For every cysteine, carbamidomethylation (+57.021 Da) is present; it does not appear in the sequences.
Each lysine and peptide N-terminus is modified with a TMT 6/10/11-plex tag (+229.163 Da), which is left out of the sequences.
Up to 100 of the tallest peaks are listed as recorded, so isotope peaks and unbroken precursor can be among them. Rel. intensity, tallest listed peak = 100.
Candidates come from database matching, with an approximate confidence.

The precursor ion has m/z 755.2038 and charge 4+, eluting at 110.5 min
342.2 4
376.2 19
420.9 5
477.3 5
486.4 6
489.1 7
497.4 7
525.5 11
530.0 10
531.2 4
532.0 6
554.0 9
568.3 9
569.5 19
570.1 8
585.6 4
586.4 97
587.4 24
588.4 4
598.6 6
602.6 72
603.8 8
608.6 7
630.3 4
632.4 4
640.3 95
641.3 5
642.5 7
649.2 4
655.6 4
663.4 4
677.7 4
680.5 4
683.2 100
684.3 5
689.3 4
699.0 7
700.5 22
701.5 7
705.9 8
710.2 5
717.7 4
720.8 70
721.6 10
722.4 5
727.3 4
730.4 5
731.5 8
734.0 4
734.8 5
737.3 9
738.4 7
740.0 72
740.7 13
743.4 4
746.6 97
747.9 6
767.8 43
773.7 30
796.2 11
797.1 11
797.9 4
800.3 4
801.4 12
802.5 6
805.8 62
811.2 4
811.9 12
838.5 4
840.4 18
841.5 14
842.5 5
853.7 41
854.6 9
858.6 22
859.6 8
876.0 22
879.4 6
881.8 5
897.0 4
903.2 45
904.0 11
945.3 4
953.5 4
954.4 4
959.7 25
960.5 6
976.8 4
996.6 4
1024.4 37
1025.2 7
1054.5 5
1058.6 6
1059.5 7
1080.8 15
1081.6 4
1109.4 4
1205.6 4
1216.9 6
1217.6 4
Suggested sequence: KVTFN[Deamidated]GLNQMIVIELGTNPLK, probable, 90%
Modifications: deamidation on N5; Chemical formula: C129[13C]12H236N29[15N]3O37S; Calculated monoisotopic mass: 3016.7604 Da; Share of listed intensity explained: 29%; Bond coverage: 13 of 20; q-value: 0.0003; Source protein: Decorin (DCN, P07585); Protein's organism: Homo sapiens; Order not fixed by the main ion series: K1-N5, L7-Q9, P19-L20
Interpreted peaks: y3 (586.4), b12 2+ (903.2), b11 2+ (853.7), b14 2+ (1024.4), b13 2+ (959.7), y4 (700.5), y6 (858.6), y1 (376.2), y3-NH3 (569.5), y6-H2O (840.4), b15 2+ (1080.8), y5 (801.4), b5 2+ (525.5), b10 2+ (797.1), y3-H2O (568.3), b6 2+ (554.0), b9 2+ (731.5), y6 M+1 (859.6), y4 M+1 (701.5), y5 M+1 (802.5)

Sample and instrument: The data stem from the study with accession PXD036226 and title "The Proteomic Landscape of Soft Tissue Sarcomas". Sample source (organism): Homo sapiens. Protein cleavage by trypsin. The fragmentation method was CID, and the measurements were made on Orbitrap Fusion Lumos. Fragments were measured at unit resolution, so match them within 0.5 m/z.